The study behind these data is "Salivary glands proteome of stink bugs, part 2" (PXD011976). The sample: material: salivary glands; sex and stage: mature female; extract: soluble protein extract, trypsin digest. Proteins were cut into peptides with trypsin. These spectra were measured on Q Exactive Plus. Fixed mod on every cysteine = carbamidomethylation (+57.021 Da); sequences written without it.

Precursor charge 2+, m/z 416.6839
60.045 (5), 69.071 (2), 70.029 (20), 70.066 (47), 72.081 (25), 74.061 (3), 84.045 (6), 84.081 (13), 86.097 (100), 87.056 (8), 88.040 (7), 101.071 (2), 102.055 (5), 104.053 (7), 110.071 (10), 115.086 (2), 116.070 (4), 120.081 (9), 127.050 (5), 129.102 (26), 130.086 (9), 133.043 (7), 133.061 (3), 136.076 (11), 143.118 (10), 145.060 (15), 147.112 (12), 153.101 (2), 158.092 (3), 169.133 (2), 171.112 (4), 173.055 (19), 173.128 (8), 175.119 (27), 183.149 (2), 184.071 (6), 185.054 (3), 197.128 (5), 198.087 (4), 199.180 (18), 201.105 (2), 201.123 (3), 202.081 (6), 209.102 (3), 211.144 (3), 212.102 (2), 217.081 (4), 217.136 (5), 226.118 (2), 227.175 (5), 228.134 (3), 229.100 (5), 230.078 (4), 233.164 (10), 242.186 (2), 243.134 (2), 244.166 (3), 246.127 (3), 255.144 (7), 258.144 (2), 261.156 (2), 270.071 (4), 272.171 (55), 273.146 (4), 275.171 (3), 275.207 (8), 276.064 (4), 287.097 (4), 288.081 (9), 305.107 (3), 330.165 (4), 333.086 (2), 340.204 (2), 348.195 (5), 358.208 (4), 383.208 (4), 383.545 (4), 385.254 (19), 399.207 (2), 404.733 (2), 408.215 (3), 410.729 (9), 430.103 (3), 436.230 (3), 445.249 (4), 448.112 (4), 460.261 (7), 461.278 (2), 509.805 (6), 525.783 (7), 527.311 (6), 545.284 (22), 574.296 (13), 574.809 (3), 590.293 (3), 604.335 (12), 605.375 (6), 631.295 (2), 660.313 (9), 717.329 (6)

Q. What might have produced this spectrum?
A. N(deam)GDCIPR
Confidence: near certain

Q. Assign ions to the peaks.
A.
  86.097 imm L/I
  272.171 y2
  70.066 imm P
  175.119 y1
  545.284 y4
  385.254 y3
  173.055 b2
  145.060 a2
  288.081 b3
  660.313 y5
  255.144 y2-NH3
  133.043 imm C(cam)
  88.040 a1
  717.329 y6
  270.071 b3-H2O
  273.146 y4 2+
  448.112 b4
  276.064 internal DC
  211.144 internal IP
  430.103 b4-H2O
  158.092 y1-NH3
  333.086 internal GDC
  183.149 internal IP-CO